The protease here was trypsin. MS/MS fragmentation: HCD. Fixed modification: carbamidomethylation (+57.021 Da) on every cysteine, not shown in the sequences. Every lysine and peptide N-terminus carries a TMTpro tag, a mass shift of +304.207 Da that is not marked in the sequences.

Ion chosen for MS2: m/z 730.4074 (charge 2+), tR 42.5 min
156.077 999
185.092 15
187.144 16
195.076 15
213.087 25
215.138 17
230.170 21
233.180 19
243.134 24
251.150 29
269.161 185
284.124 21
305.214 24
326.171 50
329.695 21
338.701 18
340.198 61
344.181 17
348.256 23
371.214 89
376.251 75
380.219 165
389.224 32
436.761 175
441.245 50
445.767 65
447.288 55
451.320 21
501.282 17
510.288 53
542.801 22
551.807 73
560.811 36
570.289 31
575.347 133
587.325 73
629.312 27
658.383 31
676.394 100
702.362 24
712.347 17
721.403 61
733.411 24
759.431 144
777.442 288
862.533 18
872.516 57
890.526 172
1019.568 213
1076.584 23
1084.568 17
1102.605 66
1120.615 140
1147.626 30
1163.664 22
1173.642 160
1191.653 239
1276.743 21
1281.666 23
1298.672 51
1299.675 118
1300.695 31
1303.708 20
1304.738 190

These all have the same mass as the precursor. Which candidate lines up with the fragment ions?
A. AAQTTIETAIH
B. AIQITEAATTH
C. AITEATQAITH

Which one? A, AAQTTIETAIH.

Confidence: high
Peak labels:
| m/z | ion |
|---|---|
| 156.077 | y1+ |
| 187.144 | internal TI-CO |
| 215.138 | internal TI |
| 243.134 | internal IE |
| 251.150 | y2-H2O+ |
| 269.161 | y2+ |
| 305.214 | cleaved tag |
| 326.171 | internal TIE-H2O |
| 340.198 | y3+ |
| 344.181 | internal TIE |
| 348.256 | a1+ |
| 376.251 | b1+ |
| 441.245 | y4+ |
| 447.288 | b2+ |
| 570.289 | y5+ |
| 575.347 | b3+ |
| 658.383 | b4-H2O+ |
| 676.394 | b4+ |
| 721.403 | parent-H2O++ |
| 759.431 | b5-H2O+ |
| 777.442 | b5+ |
| 862.533 | a6+ |
| 872.516 | b6-H2O+ |
| 890.526 | b6+ |
| 1019.568 | b7+ |
| 1084.568 | y10+ |
| 1102.605 | b8-H2O+ |
| 1120.615 | b8+ |
| 1163.664 | a9+ |
| 1173.642 | b9-H2O+ |
| 1191.653 | b9+ |
| 1276.743 | a10+ |
| 1304.738 | b10+ |